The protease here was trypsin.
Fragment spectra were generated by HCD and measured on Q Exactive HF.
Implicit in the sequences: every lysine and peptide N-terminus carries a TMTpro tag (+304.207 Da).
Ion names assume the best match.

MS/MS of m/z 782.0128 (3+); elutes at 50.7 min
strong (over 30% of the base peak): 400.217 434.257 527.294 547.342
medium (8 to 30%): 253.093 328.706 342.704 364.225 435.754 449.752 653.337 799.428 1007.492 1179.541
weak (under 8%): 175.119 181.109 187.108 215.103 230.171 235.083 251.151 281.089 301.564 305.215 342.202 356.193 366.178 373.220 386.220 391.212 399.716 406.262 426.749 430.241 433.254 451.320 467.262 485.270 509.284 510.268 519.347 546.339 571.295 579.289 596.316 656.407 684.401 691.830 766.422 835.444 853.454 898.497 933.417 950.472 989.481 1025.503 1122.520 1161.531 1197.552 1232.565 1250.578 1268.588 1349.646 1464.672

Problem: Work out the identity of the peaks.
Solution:
175.119: y1
373.220: y3
430.241: y4
527.294: y5
434.257: b1
547.342: b2
684.401: b3
342.704: b3^2
799.428: b4
400.217: b4^2
898.497: b5
449.752: b5^2
485.270: b6^2
571.295: b8^2
356.193: y3-NH3
509.284: y5-H2O
510.268: y5-NH3
596.316: y6-H3PO4
653.337: y7-H3PO4
766.422: y8-H3PO4
933.417: y9-H3PO4
391.212: b4-H2O^2
691.830: b11-H3PO4^2
406.262: a1
519.347: a2
656.407: a3
187.108: int. DV-CO
215.103: int. DV
251.151: int. IH
253.093: int. HD
281.089: int. S(ph)L
366.178: int. IHD
305.215: intact tag

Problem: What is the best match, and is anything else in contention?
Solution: {"EIHDVAGDGDS(ph)LGS(ph)PGPTR": "99%"}

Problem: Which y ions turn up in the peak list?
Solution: y1, y3, y4 and y5.

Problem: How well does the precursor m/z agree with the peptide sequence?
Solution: Against the calculated m/z of 782.0108, the error is +2.5 ppm.

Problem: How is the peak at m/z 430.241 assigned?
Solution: What appears at m/z 430.241 is y4, namely the last 4 residues (GPTR), charge 1+.

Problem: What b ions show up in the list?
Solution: b1, b2, b3, b4, b5, b6 and b8.